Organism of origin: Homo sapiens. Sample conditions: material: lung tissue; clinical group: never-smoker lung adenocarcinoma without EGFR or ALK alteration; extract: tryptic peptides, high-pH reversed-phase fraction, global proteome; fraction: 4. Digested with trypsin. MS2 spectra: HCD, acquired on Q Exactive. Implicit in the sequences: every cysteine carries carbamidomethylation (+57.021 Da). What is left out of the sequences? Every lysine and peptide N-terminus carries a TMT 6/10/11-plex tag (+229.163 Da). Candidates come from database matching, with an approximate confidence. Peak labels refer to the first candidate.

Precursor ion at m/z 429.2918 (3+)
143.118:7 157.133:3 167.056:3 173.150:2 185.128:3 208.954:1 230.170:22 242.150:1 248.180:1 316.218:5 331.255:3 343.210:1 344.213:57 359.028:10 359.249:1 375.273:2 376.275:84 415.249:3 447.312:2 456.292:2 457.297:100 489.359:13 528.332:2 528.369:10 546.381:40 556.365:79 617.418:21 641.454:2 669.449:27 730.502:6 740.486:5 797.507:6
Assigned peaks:
- 376.275: y_1
- 489.359: y_2
- 546.381: y_3
- 617.418: y_4
- 730.502: y_5
- 344.213: b_1
- 457.297: b_2
- 556.365: b_3
- 669.449: b_4
- 740.486: b_5
- 797.507: b_6
- 359.249: y_1-NH3
- 316.218: a_1
- 528.369: a_3
- 641.454: a_4
- 157.133: internal LA-CO
- 185.128: internal LA
- 242.150: internal LAG
- 230.170: cleaved tag
Interpretation: NLVLAGIK - 99%
Elemental formula: C54[13C]8H110N12[15N]2O14 | Calculated mass: 1284.8535 Da | Bonds covered: 7 of 7 | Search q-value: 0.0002 | Residues the ladder does not order: none